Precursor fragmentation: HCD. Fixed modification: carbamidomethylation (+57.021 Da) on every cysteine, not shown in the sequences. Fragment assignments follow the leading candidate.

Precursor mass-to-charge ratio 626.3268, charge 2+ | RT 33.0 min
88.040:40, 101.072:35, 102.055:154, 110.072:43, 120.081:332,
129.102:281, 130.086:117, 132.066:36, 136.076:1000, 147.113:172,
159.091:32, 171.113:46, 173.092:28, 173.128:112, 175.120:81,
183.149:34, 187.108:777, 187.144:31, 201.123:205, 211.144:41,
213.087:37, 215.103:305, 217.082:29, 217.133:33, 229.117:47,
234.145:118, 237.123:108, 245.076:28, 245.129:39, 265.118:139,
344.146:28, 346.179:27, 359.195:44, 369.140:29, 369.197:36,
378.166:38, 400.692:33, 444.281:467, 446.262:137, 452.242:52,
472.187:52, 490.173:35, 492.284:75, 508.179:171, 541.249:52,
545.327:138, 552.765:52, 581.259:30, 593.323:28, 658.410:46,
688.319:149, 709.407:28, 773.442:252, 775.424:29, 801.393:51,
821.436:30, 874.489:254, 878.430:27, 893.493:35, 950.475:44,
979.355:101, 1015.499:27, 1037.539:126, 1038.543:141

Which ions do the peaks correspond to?
147.113 is y1, 234.145 is y2, 444.281 is y4, 545.327 is y5, 658.410 is y6, 773.442 is y7, 874.489 is y8, 1037.539 is y9, 215.103 is b2, 378.166 is b3, 129.102 is y1-18, 130.086 is y1-17, 88.040 is a1, 187.108 is a2, 173.128 is internal-LS-28, 183.149 is internal-PL-28, 201.123 is internal-LS, 211.144 is internal-PL, 217.082 is internal-TD, 229.117 is internal-DL, 237.123 is internal-YT-28, 265.118 is internal-YT, 136.076 is imm. Y, 1038.543 is y9 iso1

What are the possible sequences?
DVYTDLTPLSK
Estimated probability: 0.99

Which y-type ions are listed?
y1, y2, y4, y5, y6, y7, y8 and y9.

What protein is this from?
Endoribonuclease Dicer (DICER1, Q9UPY3), residues 949 to 959.

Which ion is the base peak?
The identity of the m/z 136.076 peak is imm. Y: the immonium ion of tyrosine.